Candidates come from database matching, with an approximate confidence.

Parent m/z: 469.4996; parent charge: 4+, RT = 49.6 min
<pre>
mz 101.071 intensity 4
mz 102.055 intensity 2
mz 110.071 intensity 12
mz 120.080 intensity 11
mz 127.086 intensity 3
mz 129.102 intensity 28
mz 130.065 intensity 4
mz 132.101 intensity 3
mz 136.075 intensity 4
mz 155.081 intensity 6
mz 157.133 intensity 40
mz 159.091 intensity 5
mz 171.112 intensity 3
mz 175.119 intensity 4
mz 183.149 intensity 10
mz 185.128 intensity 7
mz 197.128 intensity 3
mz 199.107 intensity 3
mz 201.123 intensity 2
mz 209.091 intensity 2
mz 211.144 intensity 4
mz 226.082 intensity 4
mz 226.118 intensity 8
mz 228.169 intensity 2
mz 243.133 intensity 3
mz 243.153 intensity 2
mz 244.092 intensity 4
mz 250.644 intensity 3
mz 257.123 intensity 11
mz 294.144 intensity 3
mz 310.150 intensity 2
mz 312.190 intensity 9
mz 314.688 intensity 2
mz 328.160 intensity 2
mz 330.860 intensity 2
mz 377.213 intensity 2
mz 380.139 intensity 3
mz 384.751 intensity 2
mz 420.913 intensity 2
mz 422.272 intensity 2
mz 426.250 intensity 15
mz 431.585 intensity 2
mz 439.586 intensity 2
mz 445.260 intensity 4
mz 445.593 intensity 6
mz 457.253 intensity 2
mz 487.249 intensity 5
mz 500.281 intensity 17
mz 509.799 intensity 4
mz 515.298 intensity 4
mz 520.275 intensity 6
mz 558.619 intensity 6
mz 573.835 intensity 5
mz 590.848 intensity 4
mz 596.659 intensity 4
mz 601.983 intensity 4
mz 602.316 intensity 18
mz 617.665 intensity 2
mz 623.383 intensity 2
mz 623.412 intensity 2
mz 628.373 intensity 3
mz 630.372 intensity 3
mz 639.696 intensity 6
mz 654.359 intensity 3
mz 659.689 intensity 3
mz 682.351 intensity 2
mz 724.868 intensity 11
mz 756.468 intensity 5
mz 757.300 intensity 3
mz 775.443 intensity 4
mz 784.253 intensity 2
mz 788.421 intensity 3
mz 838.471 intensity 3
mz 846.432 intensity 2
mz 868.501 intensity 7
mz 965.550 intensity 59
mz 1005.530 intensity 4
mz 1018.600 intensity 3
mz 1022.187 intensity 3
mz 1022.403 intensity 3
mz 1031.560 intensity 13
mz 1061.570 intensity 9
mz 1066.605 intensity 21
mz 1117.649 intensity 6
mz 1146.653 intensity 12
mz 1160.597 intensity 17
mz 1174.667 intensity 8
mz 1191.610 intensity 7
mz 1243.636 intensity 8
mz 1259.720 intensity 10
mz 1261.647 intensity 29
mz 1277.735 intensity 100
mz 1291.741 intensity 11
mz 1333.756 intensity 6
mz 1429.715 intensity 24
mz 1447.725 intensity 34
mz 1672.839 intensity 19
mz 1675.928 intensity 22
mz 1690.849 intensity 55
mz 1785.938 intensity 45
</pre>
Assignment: ALDKWTEYRITAVAHT 99%
Chemical formula: C85H131N23O25
Cleavages seen: 10 of 15
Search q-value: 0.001
Protein: protein-tyrosine-phosphatase (PTPRS, E1BIU8)
Residues: 736-751
Protein's organism: Bos taurus
Precursor neutral mass: 1873.969 Da
Order not shown by the fragments: R9-V13, H15-T16
What each peak is:
- y14, 1690.849
- y15-H2O, 1785.938
- a2, 157.133
- y12, 1447.725
- y11, 1261.647
- y12-H2O, 1429.715
- y14-H2O, 1672.839
- y10, 1160.597
- y9, 1031.560
- imm H, 110.071
- y2, 257.123
- y11-H2O, 1243.636
- y8, 868.501
- b2, 185.128
- imm W, 159.091
- y15+++, 601.983
- imm Y, 136.075
- y13++, 788.421
- y1-H2O, 102.055
- y3, 328.160
- y3-H2O, 310.150
Probably mixed in: AIENIQNEWKVYVKKPLDR (5+), giving y1 175.119, y4 500.281, y5 628.373, y6 756.468, y8 1018.600

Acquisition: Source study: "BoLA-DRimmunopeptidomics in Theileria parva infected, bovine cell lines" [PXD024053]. The sample was taken from Bos taurus. Immunopeptidomics of Theileria parva-infected bovine lymphocyte cell lines with defined BoLA genotypes, to identify parasite peptides presented by BoLA-I and BoLA-DR as candidate T-cell antigens. These runs hold BoLA-DR (ILA-21) eluted peptides from individual cell lines, split into pooled odd and even HPLC fractions. Cell lysis, BoLA-I depletion then BoLA-DR immunoaffinity capture (ILA-21), acid elution, RP-HPLC fractionation with odd/even pooling; nanoLC-MS/MS on PepMap C18, HCD top20 on Orbitrap Fusion Lumos or Q Exactive HF-X. Was there a digestion step? No, the peptides were measured without protease treatment.